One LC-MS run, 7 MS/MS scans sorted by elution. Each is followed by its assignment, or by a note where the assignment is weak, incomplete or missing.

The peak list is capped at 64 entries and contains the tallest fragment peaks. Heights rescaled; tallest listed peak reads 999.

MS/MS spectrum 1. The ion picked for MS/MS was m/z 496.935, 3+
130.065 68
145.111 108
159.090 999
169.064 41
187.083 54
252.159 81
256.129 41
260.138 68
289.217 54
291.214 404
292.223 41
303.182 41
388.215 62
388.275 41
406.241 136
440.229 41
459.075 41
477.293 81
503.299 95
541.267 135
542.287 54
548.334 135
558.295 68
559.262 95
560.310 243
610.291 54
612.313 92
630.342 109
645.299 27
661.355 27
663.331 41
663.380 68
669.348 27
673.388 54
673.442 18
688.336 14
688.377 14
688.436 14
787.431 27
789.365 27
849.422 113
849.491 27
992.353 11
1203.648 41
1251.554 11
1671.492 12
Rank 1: [iTRAQ4plex]-DPTTAWLGPDK[iTRAQ4plex]
Confidence in the match: 90%
Monoisotopic mass: 1487.7864 Da
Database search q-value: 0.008
Protein match: Glycoside hydrolase, family 32 (COLO4_30663, A0A1R3H7F2)
Residues: 188-198
Matched peaks: immonium W at 159.090 | y1 at 291.214 | y4 at 560.310 | y2 at 406.241 | b4-H2O at 541.267 | cleaved tag at 145.111 | y3 at 503.299 | b5-H2O at 612.313 | b1 at 260.138 | y9-NH3++ at 558.295 | y5 at 673.388 | b3-H2O at 440.229

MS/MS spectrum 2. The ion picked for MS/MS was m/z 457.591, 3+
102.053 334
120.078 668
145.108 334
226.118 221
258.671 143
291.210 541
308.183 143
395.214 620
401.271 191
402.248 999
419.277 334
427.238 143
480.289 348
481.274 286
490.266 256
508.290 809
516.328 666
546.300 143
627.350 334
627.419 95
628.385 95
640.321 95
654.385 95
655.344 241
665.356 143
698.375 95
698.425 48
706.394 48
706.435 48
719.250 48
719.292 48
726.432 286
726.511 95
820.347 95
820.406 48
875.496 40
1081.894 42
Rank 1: [iTRAQ4plex]-YSLFAEPQK[iTRAQ4plex]
Confidence in the match: 65%
Other possibilities: anything else (35%)
Matched peaks: y2-NH3 at 402.248 | b3 at 508.290 | immonium F at 120.078 | y3 at 516.328 | y1 at 291.210 | a3 at 480.289 | y2 at 419.277 | y4-H2O at 627.350 | b4 at 655.344 | PQ internal at 226.118 | y3++ at 258.671

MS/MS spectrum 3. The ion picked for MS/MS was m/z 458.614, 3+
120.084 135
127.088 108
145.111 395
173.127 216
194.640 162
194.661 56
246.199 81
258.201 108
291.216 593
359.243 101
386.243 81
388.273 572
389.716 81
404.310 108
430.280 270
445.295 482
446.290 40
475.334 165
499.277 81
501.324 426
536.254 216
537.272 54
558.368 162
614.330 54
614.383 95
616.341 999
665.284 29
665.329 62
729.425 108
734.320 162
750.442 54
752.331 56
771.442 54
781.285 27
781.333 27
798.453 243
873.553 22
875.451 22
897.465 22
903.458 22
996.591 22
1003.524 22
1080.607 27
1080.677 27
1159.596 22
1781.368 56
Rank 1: [iTRAQ4plex]-ITAADLSLGPK[iTRAQ4plex]
Confidence in the match: 99%
Monoisotopic mass: 1372.8170 Da
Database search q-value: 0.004
Protein match: Glutathione S-transferase/chloride channel, C-terminal (COLO4_10917, A0A1R3K6F1)
Residues: 146-156
Matched peaks: b5 at 616.341 | y1 at 291.216 | y2 at 388.273 | y3 at 445.295 | b4 at 501.324 | cleaved tag at 145.111 | b3 at 430.280 | b7-H2O at 798.453 | y2++ at 194.640 | y4 at 558.368 | b6 at 729.425 | b2 at 359.243

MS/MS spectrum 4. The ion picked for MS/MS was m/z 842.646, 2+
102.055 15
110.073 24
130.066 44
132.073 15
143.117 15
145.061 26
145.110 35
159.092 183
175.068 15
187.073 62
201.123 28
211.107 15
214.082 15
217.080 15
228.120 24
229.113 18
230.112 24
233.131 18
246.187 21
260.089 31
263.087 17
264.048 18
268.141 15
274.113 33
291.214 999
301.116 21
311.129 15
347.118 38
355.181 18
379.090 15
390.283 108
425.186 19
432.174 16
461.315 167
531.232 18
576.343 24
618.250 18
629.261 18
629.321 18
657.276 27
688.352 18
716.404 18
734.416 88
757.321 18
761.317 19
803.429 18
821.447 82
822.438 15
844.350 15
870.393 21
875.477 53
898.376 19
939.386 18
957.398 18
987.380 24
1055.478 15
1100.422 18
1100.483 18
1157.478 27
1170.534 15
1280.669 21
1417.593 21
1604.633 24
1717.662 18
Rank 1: unknown

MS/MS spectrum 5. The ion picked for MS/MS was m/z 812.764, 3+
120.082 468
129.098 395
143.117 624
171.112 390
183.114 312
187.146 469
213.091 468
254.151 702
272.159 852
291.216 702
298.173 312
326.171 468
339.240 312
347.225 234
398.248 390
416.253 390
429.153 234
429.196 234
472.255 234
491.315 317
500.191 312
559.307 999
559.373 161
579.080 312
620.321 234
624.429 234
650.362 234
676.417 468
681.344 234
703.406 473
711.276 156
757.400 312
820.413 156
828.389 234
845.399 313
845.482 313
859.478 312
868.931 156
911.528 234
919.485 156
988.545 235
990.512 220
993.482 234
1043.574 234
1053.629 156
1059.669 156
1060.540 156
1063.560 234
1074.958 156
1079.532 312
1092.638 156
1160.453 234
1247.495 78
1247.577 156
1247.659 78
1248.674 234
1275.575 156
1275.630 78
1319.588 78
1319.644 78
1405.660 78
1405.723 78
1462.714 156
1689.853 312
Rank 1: unassigned

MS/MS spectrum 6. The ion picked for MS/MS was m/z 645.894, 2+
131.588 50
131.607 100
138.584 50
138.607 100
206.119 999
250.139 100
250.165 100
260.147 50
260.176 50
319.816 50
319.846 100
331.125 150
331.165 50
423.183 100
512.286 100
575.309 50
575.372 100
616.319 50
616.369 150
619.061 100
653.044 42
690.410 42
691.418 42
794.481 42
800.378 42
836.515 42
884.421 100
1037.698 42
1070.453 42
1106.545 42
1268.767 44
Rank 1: not identified

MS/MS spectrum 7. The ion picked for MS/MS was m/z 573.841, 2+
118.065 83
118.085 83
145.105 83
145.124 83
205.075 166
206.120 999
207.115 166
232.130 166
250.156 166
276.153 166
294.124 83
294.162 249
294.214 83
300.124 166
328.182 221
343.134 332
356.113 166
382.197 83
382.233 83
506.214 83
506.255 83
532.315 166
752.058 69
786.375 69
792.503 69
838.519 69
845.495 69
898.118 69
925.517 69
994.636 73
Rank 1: unknown

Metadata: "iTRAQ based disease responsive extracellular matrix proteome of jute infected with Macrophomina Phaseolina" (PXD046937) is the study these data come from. Sample: Corchorus olitorius. Sample details: run type: fraction series; material: seedling extracellular matrix; extract: CaCl2-extracted cell wall proteins; itraq mix: uninfected control (114), Macrophomina phaseolina infected 24 h (115), 48 h (116), 96 h (117); fraction: SCX fraction 1. The digest was prepared with trypsin. Instrument: TripleTOF 6600.